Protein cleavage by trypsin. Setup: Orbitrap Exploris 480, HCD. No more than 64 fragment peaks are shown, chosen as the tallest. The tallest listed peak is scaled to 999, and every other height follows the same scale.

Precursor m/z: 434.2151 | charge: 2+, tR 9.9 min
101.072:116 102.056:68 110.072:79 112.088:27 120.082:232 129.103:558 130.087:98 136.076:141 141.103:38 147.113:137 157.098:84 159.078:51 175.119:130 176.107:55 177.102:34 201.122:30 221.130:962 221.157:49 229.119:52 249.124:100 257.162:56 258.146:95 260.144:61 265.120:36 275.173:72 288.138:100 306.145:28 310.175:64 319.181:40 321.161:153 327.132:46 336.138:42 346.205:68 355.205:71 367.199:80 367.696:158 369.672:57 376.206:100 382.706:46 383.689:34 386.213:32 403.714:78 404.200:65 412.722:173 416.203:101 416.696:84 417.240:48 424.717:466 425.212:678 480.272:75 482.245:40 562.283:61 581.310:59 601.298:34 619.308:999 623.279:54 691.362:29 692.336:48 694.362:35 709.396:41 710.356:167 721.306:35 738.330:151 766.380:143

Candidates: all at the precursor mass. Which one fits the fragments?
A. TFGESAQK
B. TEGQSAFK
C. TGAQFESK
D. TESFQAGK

It's A: TFGESAQK. In terms of matched b and y ions, the counts are 10 for A, 4 for B, 5 for C and 5 for D.

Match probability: 0.99
Assigned peaks: 147.11 y1, 275.17 y2, 346.21 y3, 562.28 y5, 619.31 y6, 766.38 y7, 383.69 y7(2+), 249.12 b2, 306.15 b3, 721.31 b7, 129.10 y1-H2O, 130.09 y1-NH3, 257.16 y2-H2O, 258.15 y2-NH3, 601.30 y6-H2O, 288.14 b3-H2O, 221.13 a2, 425.21 parent-H2O(2+), 159.08 internal SA, 101.07 imm. Q, 102.06 imm. E, 120.08 imm. F